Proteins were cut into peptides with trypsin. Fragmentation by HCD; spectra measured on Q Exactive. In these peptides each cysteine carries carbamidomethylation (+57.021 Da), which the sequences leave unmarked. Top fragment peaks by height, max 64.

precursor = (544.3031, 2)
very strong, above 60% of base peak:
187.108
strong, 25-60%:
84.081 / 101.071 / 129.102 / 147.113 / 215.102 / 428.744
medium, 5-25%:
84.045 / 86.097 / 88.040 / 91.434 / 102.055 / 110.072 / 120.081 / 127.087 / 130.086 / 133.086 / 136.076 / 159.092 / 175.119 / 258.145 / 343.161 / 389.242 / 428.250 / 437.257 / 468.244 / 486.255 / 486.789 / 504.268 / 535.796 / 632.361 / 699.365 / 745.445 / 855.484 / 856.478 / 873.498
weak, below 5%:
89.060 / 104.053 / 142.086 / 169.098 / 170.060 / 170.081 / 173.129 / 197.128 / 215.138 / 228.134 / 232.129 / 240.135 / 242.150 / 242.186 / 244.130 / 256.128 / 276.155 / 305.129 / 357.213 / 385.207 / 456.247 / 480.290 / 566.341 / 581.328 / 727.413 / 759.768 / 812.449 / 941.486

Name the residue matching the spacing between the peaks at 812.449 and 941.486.
That is a gap of 129.037, so it matches glutamate (E) (residue mass 129.043).

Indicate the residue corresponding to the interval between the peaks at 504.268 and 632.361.
The residue matching the gap of 128.093 is lysine (K), residue mass 128.095.

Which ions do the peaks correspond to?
[(147.113, "y1 +K"), (276.155, "y2 +E"), (389.242, "y3 +L"), (504.268, "y4 +D"), (632.361, "y5 +K"), (745.445, "y6 +L"), (873.498, "y7 +Q"), (437.257, "y7++"), (486.789, "y8++ +V"), (215.102, "b2 +DV"), (343.161, "b3 +Q"), (456.247, "b4 +L"), (699.365, "b6 +KD"), (812.449, "b7 +L"), (941.486, "b8 +E"), (129.102, "y1-H2O"), (130.086, "y1-NH3"), (258.145, "y2-H2O"), (486.255, "y4-H2O"), (855.484, "y7-H2O"), (856.478, "y7-NH3"), (428.250, "y7-H2O++"), (428.744, "y7-NH3++"), (88.040, "a1"), (187.108, "a2"), (535.796, "p-NH3++"), (228.134, "int(VQ)"), (242.150, "int(QL)"), (242.186, "int(LK)"), (244.130, "int(KD)"), (357.213, "int(LKD)"), (84.045, "imm. E-H2O"), (84.081, "imm. K-NH3"), (86.097, "imm. L/I"), (101.071, "imm. Q"), (102.055, "imm. E")]

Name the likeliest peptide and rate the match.
DVQLKDLEK
Conf.: 99%